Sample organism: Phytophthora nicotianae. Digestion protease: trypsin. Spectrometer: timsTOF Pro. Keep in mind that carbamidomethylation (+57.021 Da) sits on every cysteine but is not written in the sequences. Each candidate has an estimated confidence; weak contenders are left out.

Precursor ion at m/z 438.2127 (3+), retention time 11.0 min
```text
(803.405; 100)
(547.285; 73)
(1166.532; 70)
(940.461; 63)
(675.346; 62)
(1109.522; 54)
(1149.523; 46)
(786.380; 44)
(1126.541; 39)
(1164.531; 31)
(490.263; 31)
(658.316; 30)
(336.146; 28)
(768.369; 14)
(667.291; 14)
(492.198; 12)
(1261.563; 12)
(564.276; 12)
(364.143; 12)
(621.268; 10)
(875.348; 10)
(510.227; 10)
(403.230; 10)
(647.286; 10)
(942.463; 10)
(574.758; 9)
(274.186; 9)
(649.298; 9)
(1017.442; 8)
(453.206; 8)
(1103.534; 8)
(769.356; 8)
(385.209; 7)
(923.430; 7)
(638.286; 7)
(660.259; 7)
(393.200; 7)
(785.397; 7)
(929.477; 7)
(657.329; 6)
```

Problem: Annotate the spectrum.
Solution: {"y2": 274.186, "y7-H2O++": 393.200, "y3": 403.230, "y4": 490.263, "b3": 510.227, "y5": 547.285, "b4": 638.286, "y6-H2O": 657.329, "y6-NH3": 658.316, "y6": 675.346, "y7-H2O": 785.397, "y7-NH3": 786.380, "y7": 803.405, "y8-NH3": 923.430, "y8": 940.461, "y9-NH3": 1109.522, "y9": 1126.541}

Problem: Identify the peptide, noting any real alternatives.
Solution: WWHQQGSEVR
P(correct): 99%
Competing matches: nothing close